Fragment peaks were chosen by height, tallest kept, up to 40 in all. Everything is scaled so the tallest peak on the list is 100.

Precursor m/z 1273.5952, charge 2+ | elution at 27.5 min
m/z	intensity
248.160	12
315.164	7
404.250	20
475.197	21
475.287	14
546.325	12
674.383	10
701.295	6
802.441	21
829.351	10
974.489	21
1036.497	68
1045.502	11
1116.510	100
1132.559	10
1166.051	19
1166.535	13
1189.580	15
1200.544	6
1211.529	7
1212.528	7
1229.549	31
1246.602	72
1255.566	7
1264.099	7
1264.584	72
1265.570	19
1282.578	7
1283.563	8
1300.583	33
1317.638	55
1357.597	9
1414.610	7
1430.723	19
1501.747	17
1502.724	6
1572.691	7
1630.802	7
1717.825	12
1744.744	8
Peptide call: NTVC[+57.0215]PEQSEALAGGSAGDGAQAAGVTK
Confidence in the match: 99%
Modifications: carbamidomethylation on C4
Mass error: +1.7 ppm
Measured neutral mass: 2545.176 Da
What each peak is:
y2 248.160
b3 315.164
y4 404.250
b4 475.197
y5 475.287
y6 546.325
y7 674.383
b6 701.295
y9 802.441
b7 829.351
y11 974.489
y23++ 1036.497
y24++ 1116.510
y13 1132.559
y25++ 1166.051
y14 1189.580
b11-H2O 1211.529
b11-NH3 1212.528
b11 1229.549
y15 1246.602
p-H2O++ 1264.584
b12-H2O 1282.578
b12-NH3 1283.563
b12 1300.583
y16 1317.638
b13 1357.597
y17 1430.723
y18 1501.747
b16 1572.691
y19 1630.802
y20 1717.825
b18 1744.744

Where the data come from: Experimental condition: run type: standard. The fragmentation method was HCD. The sample consists of synthetic peptides.